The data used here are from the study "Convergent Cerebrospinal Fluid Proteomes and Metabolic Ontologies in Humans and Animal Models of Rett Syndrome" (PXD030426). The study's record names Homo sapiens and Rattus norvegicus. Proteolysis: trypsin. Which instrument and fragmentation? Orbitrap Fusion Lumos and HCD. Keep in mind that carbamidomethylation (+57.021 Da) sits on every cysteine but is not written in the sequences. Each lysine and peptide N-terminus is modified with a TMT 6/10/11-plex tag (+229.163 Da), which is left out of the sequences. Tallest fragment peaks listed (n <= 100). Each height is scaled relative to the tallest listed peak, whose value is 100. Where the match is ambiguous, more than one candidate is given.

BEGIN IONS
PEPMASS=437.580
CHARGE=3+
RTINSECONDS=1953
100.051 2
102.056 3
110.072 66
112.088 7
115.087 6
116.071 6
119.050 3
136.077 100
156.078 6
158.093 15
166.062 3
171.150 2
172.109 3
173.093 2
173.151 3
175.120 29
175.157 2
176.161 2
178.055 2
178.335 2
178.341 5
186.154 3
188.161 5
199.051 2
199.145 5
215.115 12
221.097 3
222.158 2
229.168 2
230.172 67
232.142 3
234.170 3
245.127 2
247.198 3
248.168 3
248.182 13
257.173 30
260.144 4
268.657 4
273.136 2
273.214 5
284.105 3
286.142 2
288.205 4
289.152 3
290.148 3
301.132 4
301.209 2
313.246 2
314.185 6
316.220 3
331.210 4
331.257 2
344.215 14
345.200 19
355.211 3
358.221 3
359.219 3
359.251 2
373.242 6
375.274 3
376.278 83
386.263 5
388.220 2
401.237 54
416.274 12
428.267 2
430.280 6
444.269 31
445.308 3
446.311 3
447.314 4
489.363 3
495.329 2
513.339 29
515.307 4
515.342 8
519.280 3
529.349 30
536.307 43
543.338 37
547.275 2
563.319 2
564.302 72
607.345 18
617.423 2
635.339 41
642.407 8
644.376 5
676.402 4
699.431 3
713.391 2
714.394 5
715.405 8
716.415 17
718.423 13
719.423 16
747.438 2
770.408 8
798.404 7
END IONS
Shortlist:
- NGYAYHK (almost certain, 99%)
Chemical formula: C55[13C]8H93N13[15N]2O15
Monoisotopic mass: 1309.7185 Da
Bonds covered: 6 of 6
Residues whose order the peaks leave open: none
What each peak is: 110.07 -> Imm-H | 136.08 -> Imm-Y | 230.17 -> whole tag | 257.17 -> y2^2+ | 273.14 -> int(YH-CO) | 301.13 -> int(YH) | 316.22 -> a1 | 344.22 -> b1 | 359.25 -> y1-NH3 | 373.24 -> a2 | 376.28 -> y1 | 401.24 -> b2 | 495.33 -> y2-H2O | 513.34 -> y2 | 536.31 -> a3 | 547.28 -> b3-NH3 | 564.30 -> b3 | 607.35 -> a4 | 635.34 -> b4 | 676.40 -> y3 | 747.44 -> y4 | 770.41 -> a5 | 798.40 -> b5